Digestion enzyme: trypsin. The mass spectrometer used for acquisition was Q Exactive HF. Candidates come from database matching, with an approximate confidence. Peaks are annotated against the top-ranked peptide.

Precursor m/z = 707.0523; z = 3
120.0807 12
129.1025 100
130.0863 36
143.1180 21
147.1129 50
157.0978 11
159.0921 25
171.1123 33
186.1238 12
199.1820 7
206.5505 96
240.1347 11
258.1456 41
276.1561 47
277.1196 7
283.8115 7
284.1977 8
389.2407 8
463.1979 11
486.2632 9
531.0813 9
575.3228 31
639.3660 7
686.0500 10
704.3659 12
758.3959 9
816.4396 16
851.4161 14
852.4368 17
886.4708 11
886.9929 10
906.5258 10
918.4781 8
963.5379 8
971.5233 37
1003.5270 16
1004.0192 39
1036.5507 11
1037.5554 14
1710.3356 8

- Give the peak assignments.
    120.0807 immonium F
  129.1025 y1-H2O+
  130.0863 y1-NH3+
  143.1180 a2+
  147.1129 y1+
  159.0921 immonium W
  171.1123 b2+
  186.1238 internal GK
  258.1456 y2-H2O+
  276.1561 y2+
  277.1196 internal FE
  284.1977 b3+
  389.2407 y3+
  463.1979 internal FEW
  575.3228 y4+
  704.3659 y5+
  816.4396 b7+
  918.4781 y15++
  1003.5270 y17++
  1036.5507 y8+
  1037.5554 y8+ M+1

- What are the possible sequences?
  IGLTM(ox)RQPGLGKFEWIEK
How sure: 99%
Competing matches: n/a

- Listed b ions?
  b2, b3 and b7.

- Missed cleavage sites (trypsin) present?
  The chain stayed uncut after R6 and K12, which makes 2.